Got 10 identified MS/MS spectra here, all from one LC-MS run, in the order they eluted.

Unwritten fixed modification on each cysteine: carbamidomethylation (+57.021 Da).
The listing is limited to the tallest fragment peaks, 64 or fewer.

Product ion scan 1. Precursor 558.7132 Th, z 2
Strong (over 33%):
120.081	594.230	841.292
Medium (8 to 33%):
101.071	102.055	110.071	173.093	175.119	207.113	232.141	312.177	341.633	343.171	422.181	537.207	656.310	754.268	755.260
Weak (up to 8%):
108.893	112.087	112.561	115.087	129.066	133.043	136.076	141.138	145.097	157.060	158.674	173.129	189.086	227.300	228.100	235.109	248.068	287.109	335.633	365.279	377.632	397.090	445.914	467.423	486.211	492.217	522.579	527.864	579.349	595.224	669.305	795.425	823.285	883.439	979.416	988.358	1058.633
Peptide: GAFSCGDCSR
ID confidence: 0.99
PTMs: only the fixed ones; Monoisotopic mass: 1115.4124 Da; Precursor error: -0.5 ppm; Backbone bonds with an ion: 7 of 9
Marked peaks:
a2: 101.071
immonium R-NH3: 112.087
immonium F: 120.081
b2: 129.066
immonium C(cam): 133.043
y1: 175.119
internal FS-CO: 207.113
internal FS: 235.109
internal SC: 248.068
y6 2+: 377.632
y3: 422.181
y4: 537.207
y5: 594.230
y6: 754.268
y7-H2O: 823.285
y7: 841.292
y8: 988.358

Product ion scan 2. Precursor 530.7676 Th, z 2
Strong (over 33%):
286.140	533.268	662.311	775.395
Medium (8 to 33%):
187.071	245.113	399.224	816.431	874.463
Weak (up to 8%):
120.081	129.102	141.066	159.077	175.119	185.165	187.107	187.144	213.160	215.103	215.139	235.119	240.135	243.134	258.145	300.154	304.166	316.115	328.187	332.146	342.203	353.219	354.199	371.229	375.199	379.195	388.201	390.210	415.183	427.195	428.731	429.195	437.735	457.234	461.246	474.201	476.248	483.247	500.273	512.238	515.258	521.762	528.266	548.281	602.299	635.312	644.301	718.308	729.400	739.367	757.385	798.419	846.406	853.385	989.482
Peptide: ADVLEGTAER
ID confidence: 0.99
PTMs: none; Monoisotopic mass: 1059.5197 Da; Precursor error: +0.9 ppm; Backbone bonds with an ion: 8 of 9
Marked peaks:
a2: 159.077
y1: 175.119
internal VL-CO: 185.165
b2: 187.071
internal DV-CO: 187.107
internal VL: 213.160
internal DV: 215.103
internal LE-CO: 215.139
internal LE: 243.134
a3: 258.145
b3: 286.140
internal LEG: 300.154
internal DVL: 328.187
internal VLE: 342.203
a4: 371.229
y3: 375.199
y7-H2O 2+: 379.195
y7 2+: 388.201
b4: 399.224
y8-H2O 2+: 428.731
y8 2+: 437.735
y4: 476.248
a5: 500.273
y5-H2O: 515.258
precursor-H2O 2+: 521.762
b5: 528.266
y5: 533.268
y6-H2O: 644.301
y6: 662.311
b8-H2O: 739.367
y7: 775.395
y8: 874.463
y9: 989.482

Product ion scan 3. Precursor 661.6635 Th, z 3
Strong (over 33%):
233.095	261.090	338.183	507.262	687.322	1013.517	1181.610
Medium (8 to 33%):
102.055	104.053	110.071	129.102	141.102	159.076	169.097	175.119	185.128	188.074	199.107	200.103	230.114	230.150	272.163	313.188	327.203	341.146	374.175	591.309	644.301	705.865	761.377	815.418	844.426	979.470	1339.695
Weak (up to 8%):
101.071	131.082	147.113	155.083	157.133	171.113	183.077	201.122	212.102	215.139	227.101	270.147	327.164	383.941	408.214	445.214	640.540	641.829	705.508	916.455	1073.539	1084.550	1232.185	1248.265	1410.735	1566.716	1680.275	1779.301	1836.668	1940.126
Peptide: MELAQAGTPAPTKPHDYR
ID confidence: 0.99
PTMs: none; Monoisotopic mass: 1981.9680 Da; Precursor error: +0.3 ppm; Backbone bonds with an ion: 14 of 17
Marked peaks:
immonium Q: 101.071
immonium E: 102.055
immonium M: 104.053
immonium H: 110.071
internal GT-CO: 131.082
internal PA-CO: 141.102
internal LA-CO: 157.133
internal GT: 159.076
internal PA: 169.097
internal TP-CO: 171.113
y1: 175.119
internal LA: 185.128
internal TP: 199.107
internal AQ: 200.103
internal AGT-H2O: 212.102
internal AGT: 230.114
internal TK: 230.150
a2: 233.095
b2: 261.090
internal TPA: 270.147
internal LAQ: 313.188
internal PTK: 327.203
y2: 338.183
b3: 374.175
y6 2+: 408.214
b4: 445.214
y8 2+: 507.262
y10 2+: 591.309
y11 2+: 641.829
b6: 644.301
y5: 687.322
y13 2+: 705.865
y14-NH3 2+: 761.377
y6: 815.418
y7: 916.455
y8: 1013.517
y9: 1084.550
y10: 1181.610

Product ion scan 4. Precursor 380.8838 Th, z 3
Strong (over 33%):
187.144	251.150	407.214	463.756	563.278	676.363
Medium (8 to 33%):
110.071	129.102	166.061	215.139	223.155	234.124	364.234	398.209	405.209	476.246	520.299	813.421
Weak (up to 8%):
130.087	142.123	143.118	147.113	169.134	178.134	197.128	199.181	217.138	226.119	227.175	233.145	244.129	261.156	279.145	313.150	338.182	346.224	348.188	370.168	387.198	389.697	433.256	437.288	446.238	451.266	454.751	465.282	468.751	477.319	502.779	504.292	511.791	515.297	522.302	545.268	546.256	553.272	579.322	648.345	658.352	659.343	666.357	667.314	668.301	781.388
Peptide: TLIHLSAGSNK
ID confidence: 0.99
PTMs: none; Monoisotopic mass: 1139.6299 Da; Precursor error: -0.3 ppm; Backbone bonds with an ion: 10 of 10
Marked peaks:
immonium H: 110.071
y1-H2O: 129.102
y1-NH3: 130.087
y1: 147.113
a2: 187.144
b2-H2O: 197.128
internal LI-CO: 199.181
b2: 215.139
internal IH-CO: 223.155
internal LI: 227.175
b4 2+: 233.145
y2-NH3: 244.129
internal IH: 251.150
y2: 261.156
internal HLS: 338.182
y3: 348.188
internal LIH: 364.234
y4-H2O: 387.198
y8-H2O 2+: 398.209
y4: 405.209
y8 2+: 407.214
a4: 437.288
internal IHLS: 451.266
y9-H2O 2+: 454.751
y9 2+: 463.756
b4: 465.282
y5: 476.246
internal LIHL: 477.319
y10 2+: 520.299
y6-H2O: 545.268
y6-NH3: 546.256
y6: 563.278
y7-H2O: 658.352
y7: 676.363
y8: 813.421

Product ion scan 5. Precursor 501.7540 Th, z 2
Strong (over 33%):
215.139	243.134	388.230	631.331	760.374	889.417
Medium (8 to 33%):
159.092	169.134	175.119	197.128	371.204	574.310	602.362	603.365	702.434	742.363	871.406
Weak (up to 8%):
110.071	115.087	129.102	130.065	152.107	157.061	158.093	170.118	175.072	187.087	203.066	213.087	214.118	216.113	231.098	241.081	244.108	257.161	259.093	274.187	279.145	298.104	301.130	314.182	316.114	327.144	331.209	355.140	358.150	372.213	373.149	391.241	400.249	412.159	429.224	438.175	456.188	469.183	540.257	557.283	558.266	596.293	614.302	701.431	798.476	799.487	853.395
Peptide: LEEGWGGVR
ID confidence: 0.99
PTMs: none; Monoisotopic mass: 1001.4930 Da; Precursor error: +0.4 ppm; Backbone bonds with an ion: 8 of 8
Marked peaks:
y1-NH3: 158.093
immonium W: 159.092
y1: 175.119
internal GGV: 214.118
a2: 215.139
internal GW-CO: 216.113
internal EE-CO: 231.098
internal EE-H2O: 241.081
b2: 243.134
internal GW: 244.108
y2-NH3: 257.161
internal EE: 259.093
y2: 274.187
y5-NH3 2+: 279.145
internal EEG-H2O: 298.104
internal GWG: 301.130
y3-NH3: 314.182
internal EEG: 316.114
y3: 331.209
internal EGW-H2O: 355.140
internal GWGG: 358.150
y4-NH3: 371.204
internal EGW: 373.149
y4: 388.230
y5-NH3: 557.283
y5: 574.310
y6-NH3: 614.302
y6: 631.331
y7-H2O: 742.363
y7: 760.374
y8-H2O: 871.406
y8: 889.417

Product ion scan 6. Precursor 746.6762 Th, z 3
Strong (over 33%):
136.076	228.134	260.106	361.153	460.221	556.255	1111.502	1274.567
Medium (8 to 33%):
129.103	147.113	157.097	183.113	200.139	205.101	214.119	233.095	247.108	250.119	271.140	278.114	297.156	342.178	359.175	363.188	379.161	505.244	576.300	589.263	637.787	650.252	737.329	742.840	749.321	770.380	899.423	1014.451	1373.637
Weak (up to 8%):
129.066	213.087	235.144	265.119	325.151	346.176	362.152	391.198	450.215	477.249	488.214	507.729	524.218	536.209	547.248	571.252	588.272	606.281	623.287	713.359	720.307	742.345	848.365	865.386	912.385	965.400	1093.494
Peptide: AGVNYTMQVYPDEGHNVSEK
ID confidence: 0.99
PTMs: none; Monoisotopic mass: 2237.0059 Da; Precursor error: +0.4 ppm; Backbone bonds with an ion: 15 of 19
Marked peaks:
b2: 129.066
y1-H2O: 129.103
immonium Y: 136.076
y1: 147.113
internal GV: 157.097
a3: 200.139
internal TM-CO: 205.101
internal PD: 213.087
internal VN: 214.119
b3: 228.134
internal TM: 233.095
internal YT-H2O: 247.108
internal NY-CO: 250.119
internal MQ: 260.106
internal YT: 265.119
internal GVN: 271.140
internal NY: 278.114
b4-NH3: 325.151
b4: 342.178
internal MQV: 359.175
internal TMQ: 361.153
y3: 363.188
internal NYT: 379.161
internal QVY: 391.198
y8 2+: 450.215
internal TMQV: 460.221
a5: 477.249
b5-NH3: 488.214
b5: 505.244
y9 2+: 507.729
internal YTMQ: 524.218
internal PDEGH: 536.209
y10-H2O 2+: 547.248
y10 2+: 556.255
y5: 576.300
b6-H2O: 588.272
b6-NH3: 589.263
y11 2+: 637.787
internal PDEGHN: 650.252
y6: 713.359
b7-NH3: 720.307
b7: 737.329
y13-H2O 2+: 742.345
y13-NH3 2+: 742.840
y7: 770.380
b8-NH3: 848.365
b8: 865.386
y8: 899.423
y9: 1014.451
y10-H2O: 1093.494
y10: 1111.502
y11: 1274.567
y12: 1373.637

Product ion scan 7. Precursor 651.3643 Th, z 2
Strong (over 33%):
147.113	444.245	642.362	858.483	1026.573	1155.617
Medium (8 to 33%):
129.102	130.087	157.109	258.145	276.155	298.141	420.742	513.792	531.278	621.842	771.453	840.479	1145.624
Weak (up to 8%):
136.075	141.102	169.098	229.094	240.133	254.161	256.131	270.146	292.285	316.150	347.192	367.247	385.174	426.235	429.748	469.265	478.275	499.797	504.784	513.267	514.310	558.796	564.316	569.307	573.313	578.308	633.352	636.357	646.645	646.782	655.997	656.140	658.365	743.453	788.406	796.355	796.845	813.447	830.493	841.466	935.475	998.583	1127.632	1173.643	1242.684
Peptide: RPLFGSLSPAEK
ID confidence: 0.99
PTMs: none; Monoisotopic mass: 1300.7139 Da; Precursor error: +0.1 ppm; Backbone bonds with an ion: 10 of 11
Marked peaks:
y1-H2O: 129.102
y1-NH3: 130.087
internal PA-CO: 141.102
y1: 147.113
internal PA: 169.098
b2: 254.161
internal SPA: 256.131
y2-H2O: 258.145
y2: 276.155
internal PAE: 298.141
y3: 347.192
b3: 367.247
internal SPAE: 385.174
b8-H2O 2+: 420.742
y4-H2O: 426.235
b8 2+: 429.748
y4: 444.245
b9-H2O 2+: 469.265
b9 2+: 478.275
b10-H2O 2+: 504.784
y5-H2O: 513.267
b10 2+: 513.792
b4: 514.310
y5: 531.278
y11-H2O 2+: 564.316
b11-H2O 2+: 569.307
y11 2+: 573.313
b11 2+: 578.308
precursor-H2O 2+: 642.362
b6: 658.365
a7: 743.453
b7: 771.453
y8: 788.406
a8: 830.493
b8-H2O: 840.479
b8-NH3: 841.466
b8: 858.483
y9: 935.475
a10: 998.583
b10: 1026.573
y11: 1145.624
b11: 1155.617

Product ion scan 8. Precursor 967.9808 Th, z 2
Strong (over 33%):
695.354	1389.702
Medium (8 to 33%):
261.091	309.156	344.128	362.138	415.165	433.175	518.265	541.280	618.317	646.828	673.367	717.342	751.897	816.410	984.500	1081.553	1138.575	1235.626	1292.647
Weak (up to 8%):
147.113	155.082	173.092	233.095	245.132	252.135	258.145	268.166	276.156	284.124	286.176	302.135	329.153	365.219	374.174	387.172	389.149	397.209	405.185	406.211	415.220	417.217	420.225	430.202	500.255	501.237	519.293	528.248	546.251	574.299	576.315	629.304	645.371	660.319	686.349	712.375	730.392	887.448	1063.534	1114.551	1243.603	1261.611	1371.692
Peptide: METALPGPGPPAVGPSAEEK
ID confidence: 0.99
PTMs: none; Monoisotopic mass: 1933.9455 Da; Precursor error: +0.8 ppm; Backbone bonds with an ion: 15 of 19
Marked peaks:
y1: 147.113
internal PG: 155.082
internal TA: 173.092
a2: 233.095
internal PGP: 252.135
y2-H2O: 258.145
b2: 261.091
internal LPG: 268.166
y2: 276.156
internal ETA-H2O: 284.124
internal TAL: 286.176
internal ETA: 302.135
internal PGPG: 309.156
b3-H2O: 344.128
b3: 362.138
internal LPGP: 365.219
internal PGPGP: 406.211
b4-H2O: 415.165
internal ETAL: 415.220
internal PGPPA: 420.225
b4: 433.175
internal PGPPAV: 519.293
b5-H2O: 528.248
y11 2+: 541.280
y13 2+: 618.317
y14 2+: 646.828
y6: 660.319
y15-H2O 2+: 686.349
y15 2+: 695.354
y7: 717.342
y16 2+: 751.897
y8: 816.410
y9: 887.448
y10: 984.500
y11-H2O: 1063.534
y11: 1081.553
y12: 1138.575
y13: 1235.626
y14: 1292.647
y15-H2O: 1371.692
y15: 1389.702

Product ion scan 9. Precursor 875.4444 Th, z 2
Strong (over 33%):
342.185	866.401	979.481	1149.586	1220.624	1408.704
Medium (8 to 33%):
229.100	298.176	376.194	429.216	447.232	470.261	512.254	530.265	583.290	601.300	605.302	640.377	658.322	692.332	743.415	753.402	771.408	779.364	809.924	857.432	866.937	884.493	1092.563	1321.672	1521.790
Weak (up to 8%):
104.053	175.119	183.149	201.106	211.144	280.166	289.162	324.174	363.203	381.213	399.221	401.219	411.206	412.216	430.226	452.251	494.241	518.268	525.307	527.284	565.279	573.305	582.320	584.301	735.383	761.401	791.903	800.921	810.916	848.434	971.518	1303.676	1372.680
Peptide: MPLSTAGILSSSSAASNR
ID confidence: 0.99
PTMs: none; Monoisotopic mass: 1748.8727 Da; Precursor error: +0.9 ppm; Backbone bonds with an ion: 17 of 17
Marked peaks:
immonium M: 104.053
y1: 175.119
internal PL-CO: 183.149
a2: 201.106
internal PL: 211.144
b2: 229.100
internal PLS-H2O: 280.166
y2: 289.162
internal PLS: 298.176
b3-H2O: 324.174
b3: 342.185
y3: 376.194
internal PLST: 399.221
a4: 401.219
b4-H2O: 411.206
b4: 429.216
y4: 447.232
internal PLSTA: 470.261
b5-H2O: 512.254
y5: 518.268
internal PLSTAG: 527.284
b5: 530.265
a6: 573.305
b6-H2O: 583.290
b6: 601.300
y6: 605.302
b7: 658.322
y7: 692.332
a8: 743.415
b8-H2O: 753.402
y16 2+: 761.401
b8: 771.408
y8: 779.364
y17-H2O 2+: 800.921
y17 2+: 809.924
y9: 866.401
precursor-NH3 2+: 866.937
b9: 884.493
b10: 971.518
y10: 979.481
y11: 1092.563
y12: 1149.586
y13: 1220.624
y14: 1321.672
y15: 1408.704
y16: 1521.790

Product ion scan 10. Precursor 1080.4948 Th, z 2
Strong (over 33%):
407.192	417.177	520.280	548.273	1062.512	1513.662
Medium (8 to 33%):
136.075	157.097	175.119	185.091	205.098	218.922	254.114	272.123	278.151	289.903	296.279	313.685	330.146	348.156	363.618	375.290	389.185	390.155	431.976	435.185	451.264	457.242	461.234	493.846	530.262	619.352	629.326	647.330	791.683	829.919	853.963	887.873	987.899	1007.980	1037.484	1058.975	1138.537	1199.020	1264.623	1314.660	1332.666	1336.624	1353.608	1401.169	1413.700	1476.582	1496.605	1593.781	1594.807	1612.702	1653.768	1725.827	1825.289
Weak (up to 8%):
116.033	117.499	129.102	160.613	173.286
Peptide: SPSYIVCNTTSSDEVLEMK
ID confidence: 0.99
PTMs: only the fixed ones; Monoisotopic mass: 2158.9762 Da; Precursor error: -0.6 ppm; Backbone bonds with an ion: 12 of 18
Marked peaks:
y1-H2O: 129.102
immonium Y: 136.075
a2: 157.097
b2: 185.091
b3-H2O: 254.114
b3: 272.123
y2: 278.151
internal PSY-H2O: 330.146
internal PSY: 348.156
y3-H2O: 389.185
y3: 407.192
b4-H2O: 417.177
b4: 435.185
internal PSYI: 461.234
y4: 520.280
b5-H2O: 530.262
b5: 548.273
y5: 619.352
b6-H2O: 629.326
b6: 647.330
y9: 1037.484
y10: 1138.537
y12: 1353.608
y13-NH3: 1496.605
y13: 1513.662
y14: 1612.702
y15: 1725.827

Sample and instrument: Conditions of this sample: run type: standard. Precursor fragmentation: HCD. Source: synthetic peptides.